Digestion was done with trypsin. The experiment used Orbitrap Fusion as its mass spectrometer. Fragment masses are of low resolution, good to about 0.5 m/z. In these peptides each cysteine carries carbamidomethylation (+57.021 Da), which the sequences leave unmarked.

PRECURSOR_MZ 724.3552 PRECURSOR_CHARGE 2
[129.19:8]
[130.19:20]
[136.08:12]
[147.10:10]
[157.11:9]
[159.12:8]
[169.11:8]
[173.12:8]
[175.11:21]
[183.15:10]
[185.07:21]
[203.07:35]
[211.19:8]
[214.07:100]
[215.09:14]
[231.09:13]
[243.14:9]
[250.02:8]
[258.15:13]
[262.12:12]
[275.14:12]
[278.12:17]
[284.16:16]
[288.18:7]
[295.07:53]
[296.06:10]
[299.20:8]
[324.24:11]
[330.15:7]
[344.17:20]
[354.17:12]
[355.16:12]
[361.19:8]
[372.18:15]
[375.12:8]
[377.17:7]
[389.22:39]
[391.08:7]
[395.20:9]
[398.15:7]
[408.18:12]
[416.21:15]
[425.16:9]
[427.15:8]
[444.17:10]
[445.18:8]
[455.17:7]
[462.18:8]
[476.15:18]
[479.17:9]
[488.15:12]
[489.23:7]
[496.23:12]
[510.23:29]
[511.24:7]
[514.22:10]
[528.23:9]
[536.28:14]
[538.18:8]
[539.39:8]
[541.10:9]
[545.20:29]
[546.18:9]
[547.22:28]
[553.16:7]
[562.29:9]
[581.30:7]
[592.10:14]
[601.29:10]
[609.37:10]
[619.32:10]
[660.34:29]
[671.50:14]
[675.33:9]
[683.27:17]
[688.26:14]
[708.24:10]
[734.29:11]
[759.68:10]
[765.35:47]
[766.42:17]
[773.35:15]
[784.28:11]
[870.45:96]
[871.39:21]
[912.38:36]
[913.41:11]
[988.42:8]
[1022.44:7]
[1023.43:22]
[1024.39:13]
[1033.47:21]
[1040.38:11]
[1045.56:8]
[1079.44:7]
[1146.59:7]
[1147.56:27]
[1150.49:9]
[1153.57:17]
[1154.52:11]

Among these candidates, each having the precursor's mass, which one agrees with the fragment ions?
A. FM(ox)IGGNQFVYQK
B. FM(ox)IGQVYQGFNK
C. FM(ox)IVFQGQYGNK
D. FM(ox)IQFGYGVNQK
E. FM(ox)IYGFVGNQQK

Choose D, FM(ox)IQFGYGVNQK. For the b and y ions, the match counts are 6 for A, 5 for B, 7 for C, 15 for D and 7 for E.

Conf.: 0.99
Assigned peaks: immonium Y at 136.08 | y1+ at 147.10 | y2-NH3+ at 258.15 | y2+ at 275.14 | b2+ at 295.07 | y3-NH3+ at 372.18 | y3+ at 389.22 | b3+ at 408.18 | y4+ at 488.15 | y5-NH3+ at 528.23 | b4+ at 536.28 | y5+ at 545.20 | y5+ isotope at 546.18 | b5+ at 683.27 | y6+ at 708.24 | y7+ at 765.35 | y7+ isotope at 766.42 | y8+ at 912.38 | y8+ isotope at 913.41 | y9-H2O+ at 1022.44 | y9-NH3+ at 1023.43 | y9-NH3+ isotope at 1024.39 | y9+ at 1040.38 | y10+ at 1153.57 | y10+ isotope at 1154.52